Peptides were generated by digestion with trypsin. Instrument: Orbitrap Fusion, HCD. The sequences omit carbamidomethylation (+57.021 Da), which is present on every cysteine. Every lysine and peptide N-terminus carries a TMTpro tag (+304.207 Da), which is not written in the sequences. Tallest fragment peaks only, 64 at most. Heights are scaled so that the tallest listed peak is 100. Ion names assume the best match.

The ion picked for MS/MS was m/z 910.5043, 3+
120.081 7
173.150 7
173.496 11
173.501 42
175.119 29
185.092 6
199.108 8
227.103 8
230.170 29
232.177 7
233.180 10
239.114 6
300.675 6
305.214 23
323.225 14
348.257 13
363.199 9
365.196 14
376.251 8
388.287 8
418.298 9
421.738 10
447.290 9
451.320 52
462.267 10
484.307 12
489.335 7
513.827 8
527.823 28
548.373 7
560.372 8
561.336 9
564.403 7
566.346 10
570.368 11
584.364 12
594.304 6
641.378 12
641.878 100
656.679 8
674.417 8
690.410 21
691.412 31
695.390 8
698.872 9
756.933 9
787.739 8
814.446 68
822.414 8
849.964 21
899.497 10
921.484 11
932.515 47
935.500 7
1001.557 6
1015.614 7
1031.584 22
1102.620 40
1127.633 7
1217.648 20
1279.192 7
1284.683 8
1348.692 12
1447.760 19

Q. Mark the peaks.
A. 175.119 (y1 +R) | 363.199 (y3 +ST) | 462.267 (y4 +V) | 561.336 (y5 +V) | 674.417 (y6 +I) | 932.515 (y9 +GSN) | 1031.584 (y10 +V) | 1102.620 (y11 +A) | 1217.648 (y12 +D) | 1348.692 (y13 +M) | 1447.760 (y14 +V) | 484.307 (b3(2+) +KTE) | 527.823 (b4(2+) +S) | 584.364 (b5(2+) +I) | 641.878 (b6(2+) +D) | 691.412 (b7(2+) +V) | 756.933 (b8(2+) +M) | 814.446 (b9(2+) +D) | 849.964 (b10(2+) +A) | 899.497 (b11(2+) +V) | 305.214 (intact tag)

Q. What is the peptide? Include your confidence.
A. KTESIDVMDAVGSNIVVSTR (high)

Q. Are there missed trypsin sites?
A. Yes; the enzyme missed 1, after K1.

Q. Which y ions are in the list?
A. y1, y3, y4, y5, y6, y9, y10, y11, y12, y13 and y14.

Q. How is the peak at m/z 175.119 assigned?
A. The signal at m/z 175.119 is annotated y1: the last residue (R), charge 1+.